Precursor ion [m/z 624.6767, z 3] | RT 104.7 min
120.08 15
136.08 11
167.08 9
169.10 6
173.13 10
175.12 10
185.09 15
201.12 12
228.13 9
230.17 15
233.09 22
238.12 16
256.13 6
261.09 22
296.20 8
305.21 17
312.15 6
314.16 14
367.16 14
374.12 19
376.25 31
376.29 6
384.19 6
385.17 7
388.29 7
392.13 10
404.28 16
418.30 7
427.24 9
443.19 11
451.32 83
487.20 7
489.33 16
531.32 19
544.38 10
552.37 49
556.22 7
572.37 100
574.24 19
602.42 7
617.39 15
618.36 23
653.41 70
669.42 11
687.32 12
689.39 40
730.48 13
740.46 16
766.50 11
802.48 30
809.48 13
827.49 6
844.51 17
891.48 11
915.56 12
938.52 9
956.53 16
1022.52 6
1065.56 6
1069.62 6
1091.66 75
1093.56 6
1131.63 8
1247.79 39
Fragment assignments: y1 +K(tmtpro) (451.32) | y2 +T (552.37) | y3 +T (653.41) | y4 +I (766.50) | b2 +EM (261.09) | b3 +M (392.13) | b3-H2O (374.12) | b4-H2O (487.20) | b5-H2O (574.24) | b6-H2O (687.32) | a2 (233.09) | whole tag (305.21)
Proposed peptide: EMMLSIINSSITTK(tmtpro), highly likely, 90%
PTMs: a TMTpro tag on K14
Formula: C74[13C]7H143N17[15N]2O26S2
Mass error: +0.8 ppm
Share of listed intensity explained: 30%
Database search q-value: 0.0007
Taxon: Mus musculus
Order not shown by the fragments: E1-M2, L4-S10

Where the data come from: organism=Mus musculus. Experimental condition: material: chondrocytes; extract: total protein (unenriched); fraction: 10. Proteins were cut into peptides with trypsin. The instrument in this experiment was Orbitrap Fusion Lumos.